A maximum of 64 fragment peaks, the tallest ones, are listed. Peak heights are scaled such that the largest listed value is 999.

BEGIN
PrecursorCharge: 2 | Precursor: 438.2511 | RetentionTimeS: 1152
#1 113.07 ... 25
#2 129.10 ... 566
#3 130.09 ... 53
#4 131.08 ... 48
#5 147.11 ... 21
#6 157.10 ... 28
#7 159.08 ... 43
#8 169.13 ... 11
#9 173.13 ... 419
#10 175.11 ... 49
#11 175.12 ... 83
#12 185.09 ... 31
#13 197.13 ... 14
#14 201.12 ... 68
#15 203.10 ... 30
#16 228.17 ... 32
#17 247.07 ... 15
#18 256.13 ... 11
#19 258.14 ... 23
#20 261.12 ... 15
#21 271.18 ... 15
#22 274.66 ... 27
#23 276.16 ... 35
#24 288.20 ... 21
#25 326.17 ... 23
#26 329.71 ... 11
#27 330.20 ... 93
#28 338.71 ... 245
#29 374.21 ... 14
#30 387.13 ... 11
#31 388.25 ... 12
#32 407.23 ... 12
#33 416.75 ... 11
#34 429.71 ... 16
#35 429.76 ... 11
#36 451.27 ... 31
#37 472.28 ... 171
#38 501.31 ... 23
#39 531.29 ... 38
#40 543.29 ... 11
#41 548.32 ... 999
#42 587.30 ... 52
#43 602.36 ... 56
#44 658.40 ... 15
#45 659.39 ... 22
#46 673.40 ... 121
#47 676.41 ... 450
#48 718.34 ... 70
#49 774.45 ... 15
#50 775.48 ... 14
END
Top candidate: TTATNVIR
P(correct): 90%
Modifications: none
Elemental formula: C36H66N12O13
Error: +0.5 ppm
Share of listed intensity explained: 11%
Organism: Phaffia rhodozyma
Order not fixed by the main ion series: N5-V6
Ions assigned:
m/z 175.11: a2+
m/z 175.12: y1+
m/z 185.09: b2-H2O+
m/z 203.10: b2+
m/z 256.13: b3-H2O+
m/z 271.18: y2-NH3+
m/z 288.20: y2+
m/z 501.31: y4+
m/z 602.36: y5+
m/z 673.40: y6+
m/z 774.45: y7+

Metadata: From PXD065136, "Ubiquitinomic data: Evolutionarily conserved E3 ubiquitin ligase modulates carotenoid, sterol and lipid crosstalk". This one is from Phaffia rhodozyma. Sample conditions: strain: CBS 6938; material: cells; time: 12 h culture; extract: K-ε-GG ubiquitin remnant peptide enrichment. Cleavage enzyme: trypsin. Setup: Q Exactive HF-X, HCD.